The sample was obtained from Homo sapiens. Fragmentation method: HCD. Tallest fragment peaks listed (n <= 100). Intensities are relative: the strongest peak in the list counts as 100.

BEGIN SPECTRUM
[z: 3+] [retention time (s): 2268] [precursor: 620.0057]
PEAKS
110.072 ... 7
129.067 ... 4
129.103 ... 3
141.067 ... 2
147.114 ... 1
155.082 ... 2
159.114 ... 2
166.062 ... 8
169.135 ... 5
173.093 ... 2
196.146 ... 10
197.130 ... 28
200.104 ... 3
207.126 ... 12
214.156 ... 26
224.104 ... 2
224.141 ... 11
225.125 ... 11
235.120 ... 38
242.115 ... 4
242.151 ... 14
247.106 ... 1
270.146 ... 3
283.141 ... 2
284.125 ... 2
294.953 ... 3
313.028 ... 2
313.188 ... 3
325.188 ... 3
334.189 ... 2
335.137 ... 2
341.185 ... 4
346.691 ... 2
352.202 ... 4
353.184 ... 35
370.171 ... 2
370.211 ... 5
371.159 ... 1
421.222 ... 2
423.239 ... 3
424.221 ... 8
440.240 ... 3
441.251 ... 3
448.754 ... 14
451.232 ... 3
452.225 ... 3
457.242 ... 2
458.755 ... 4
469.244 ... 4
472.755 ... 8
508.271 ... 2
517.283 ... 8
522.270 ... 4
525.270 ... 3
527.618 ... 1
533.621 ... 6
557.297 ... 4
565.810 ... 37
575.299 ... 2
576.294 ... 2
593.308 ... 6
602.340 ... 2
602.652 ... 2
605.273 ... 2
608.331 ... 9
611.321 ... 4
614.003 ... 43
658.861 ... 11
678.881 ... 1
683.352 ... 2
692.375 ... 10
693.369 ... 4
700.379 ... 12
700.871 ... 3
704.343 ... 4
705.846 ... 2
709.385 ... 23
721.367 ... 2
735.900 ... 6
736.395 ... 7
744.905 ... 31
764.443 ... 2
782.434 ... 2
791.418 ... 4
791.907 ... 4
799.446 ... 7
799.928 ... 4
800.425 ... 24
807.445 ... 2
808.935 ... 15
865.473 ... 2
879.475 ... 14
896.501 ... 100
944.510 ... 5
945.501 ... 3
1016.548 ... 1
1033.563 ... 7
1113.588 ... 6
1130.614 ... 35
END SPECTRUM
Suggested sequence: QLQATSVPHPVSRPLNN (0.99)
Modified residues: none
Precursor mass error: +5.1 ppm
Neutral mass: 1856.995 Da
Order not fixed by the main ion series: S6-V7, S12-R13, P14-L15
Annotated peaks: y2+ +NN at 247.11, y4+ +PL at 457.24, y6+ +SR at 700.38, y7+ +V at 799.45, y8+ +P at 896.50, y8++ at 448.75, y9+ +H at 1033.56, y9++ at 517.28, y10+ +P at 1130.61, y10++ at 565.81, y12++ +SV at 658.86, y13++ +T at 709.39, y14++ +A at 744.91, y15++ +Q at 808.94, y16++ +L at 865.47, b2+ +QL at 242.15, b3+ +Q at 370.21, b4+ +A at 441.25, y6-NH3+ at 683.35, y8-NH3+ at 879.48, y8-NH3++ at 440.24, y10-NH3+ at 1113.59, y10-NH3++ at 557.30, y13-NH3++ at 700.87, y14-H2O++ at 735.90, y14-NH3++ at 736.40, y15-H2O++ at 799.93, y15-NH3++ at 800.43, b2-H2O+ at 224.14, b2-NH3+ at 225.13, b3-H2O+ at 352.20, b3-NH3+ at 353.18, b4-H2O+ at 423.24, b4-NH3+ at 424.22, b5-NH3+ at 525.27, b6-H2O+ at 611.32, b8-H2O+ at 807.45, b9-H2O+ at 944.51, b9-H2O++ at 472.76, a2+ at 214.16, parent-H2O+++ at 614.00, int. AT-H2O at 155.08, int. VP-CO at 169.14, int. AT at 173.09, int. VP at 197.13, int. QA at 200.10, int. PH-CO at 207.13, int. PH at 235.12, int. LQA at 313.19, int. PLN at 325.19, int. VPH at 334.19, int. SVPH at 421.22, imm(H) at 110.07